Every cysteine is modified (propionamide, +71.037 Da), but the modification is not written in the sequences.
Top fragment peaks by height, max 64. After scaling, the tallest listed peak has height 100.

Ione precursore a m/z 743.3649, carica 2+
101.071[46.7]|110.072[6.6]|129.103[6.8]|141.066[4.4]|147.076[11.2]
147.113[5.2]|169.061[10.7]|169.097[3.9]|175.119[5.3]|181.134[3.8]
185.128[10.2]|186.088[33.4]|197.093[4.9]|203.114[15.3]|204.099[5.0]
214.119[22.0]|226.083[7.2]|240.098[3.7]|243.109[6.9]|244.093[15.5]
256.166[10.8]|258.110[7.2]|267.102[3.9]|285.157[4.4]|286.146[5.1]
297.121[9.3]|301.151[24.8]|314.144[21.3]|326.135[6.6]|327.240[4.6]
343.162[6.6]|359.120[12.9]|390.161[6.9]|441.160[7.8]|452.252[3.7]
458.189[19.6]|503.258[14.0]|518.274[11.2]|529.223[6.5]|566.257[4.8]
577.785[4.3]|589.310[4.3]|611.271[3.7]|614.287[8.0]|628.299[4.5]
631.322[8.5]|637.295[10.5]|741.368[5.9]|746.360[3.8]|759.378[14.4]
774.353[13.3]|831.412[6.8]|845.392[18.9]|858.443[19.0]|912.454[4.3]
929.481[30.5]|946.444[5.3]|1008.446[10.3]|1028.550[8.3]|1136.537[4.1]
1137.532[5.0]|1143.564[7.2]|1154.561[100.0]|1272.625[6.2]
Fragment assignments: 147.113 is y1 +K | 503.258 is y5 | 631.322 is y6 +Q | 759.378 is y7 +Q | 858.443 is y8 +V | 929.481 is y9 +A | 1028.550 is y10 +V | 1143.564 is y11 +D | 1272.625 is y12 +E | 214.119 is b2 +VN | 343.162 is b3 +E | 458.189 is b4 +D | 628.299 is b6 +VA | 129.103 is y1-H2O | 614.287 is y6-NH3 | 912.454 is y9-NH3 | 197.093 is b2-NH3 | 326.135 is b3-NH3 | 441.160 is b4-NH3 | 611.271 is b6-NH3 | 1136.537 is b11-H2O | 186.088 is QG internal | 226.083 is NE-H2O internal | 244.093 is NE internal | 314.144 is QQG internal | 359.120 is NED internal | 101.071 is immonium Q | 1137.532 is b11-H2O+i
Candidate peptides:
- VNEDVAVQQGNNAK (90%)
Mods: none | Calculated mass: 1484.7219 Da | Bonds covered: 9 of 13 | Observed mass: 1484.715 Da | Order not fixed by the main ion series: V1-N2, G10-A13

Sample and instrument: The peptides come from proteins digested with trypsin. Spectra from Q Exactive.